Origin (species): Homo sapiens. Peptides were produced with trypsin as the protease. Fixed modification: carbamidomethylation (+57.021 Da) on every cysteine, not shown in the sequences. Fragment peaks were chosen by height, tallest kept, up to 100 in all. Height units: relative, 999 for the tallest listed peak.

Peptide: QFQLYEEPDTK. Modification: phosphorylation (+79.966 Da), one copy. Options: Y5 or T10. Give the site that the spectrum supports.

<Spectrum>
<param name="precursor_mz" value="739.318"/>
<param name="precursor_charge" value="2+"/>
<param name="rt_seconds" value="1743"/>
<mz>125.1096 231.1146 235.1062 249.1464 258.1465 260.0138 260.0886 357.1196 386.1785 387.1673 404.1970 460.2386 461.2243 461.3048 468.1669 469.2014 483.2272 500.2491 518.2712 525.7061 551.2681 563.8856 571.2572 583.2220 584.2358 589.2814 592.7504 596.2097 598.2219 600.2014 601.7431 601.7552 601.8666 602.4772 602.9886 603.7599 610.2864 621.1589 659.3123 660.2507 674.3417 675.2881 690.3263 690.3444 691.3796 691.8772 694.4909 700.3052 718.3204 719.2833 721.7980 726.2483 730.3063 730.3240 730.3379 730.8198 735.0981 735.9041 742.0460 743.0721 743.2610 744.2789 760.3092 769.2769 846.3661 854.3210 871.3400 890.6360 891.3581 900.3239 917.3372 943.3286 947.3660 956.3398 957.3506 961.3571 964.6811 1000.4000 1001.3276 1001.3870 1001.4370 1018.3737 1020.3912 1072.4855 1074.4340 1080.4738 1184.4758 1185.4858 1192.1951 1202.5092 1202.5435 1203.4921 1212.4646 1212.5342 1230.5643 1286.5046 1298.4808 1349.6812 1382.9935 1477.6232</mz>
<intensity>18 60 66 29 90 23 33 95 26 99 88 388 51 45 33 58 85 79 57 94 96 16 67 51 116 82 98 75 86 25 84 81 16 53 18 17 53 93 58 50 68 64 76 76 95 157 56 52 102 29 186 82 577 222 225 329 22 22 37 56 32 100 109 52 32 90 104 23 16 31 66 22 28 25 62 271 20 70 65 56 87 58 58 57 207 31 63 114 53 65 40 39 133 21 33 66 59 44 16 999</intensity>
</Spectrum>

The site that agrees with y4 at 460.2386, y6 at 718.3204 and b5 at 760.3092 is Y5 and not T10. The modified site is Y5, giving QFQLY(+79.97)EEPDTK.

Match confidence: 99%
Peaks accounted for: precursor = 1477.6232, precursor-H2O 2+ = 730.3063, y4 = 460.2386, y7 = 961.3571, y8 = 1074.4340, b9-H2O = 1212.4646, y9-NH3 = 1185.4858, b5 = 760.3092, b6-H2O = 871.3400, y6 = 718.3204, b3-NH3 = 387.1673, y9-H2O 2+ = 592.7504, b3 = 404.1970, y5 = 589.2814, y9 2+ = 601.7552, b4-NH3 = 500.2491, precursor-H3PO4 2+ = 690.3263, b7-H2O = 1000.4000, y9 = 1202.5092, y10 2+ = 675.2881, y9-H2O = 1184.4758, b7 = 1018.3737, y6-H2O = 700.3052, b3-H2O = 386.1785, y7-H2O = 943.3286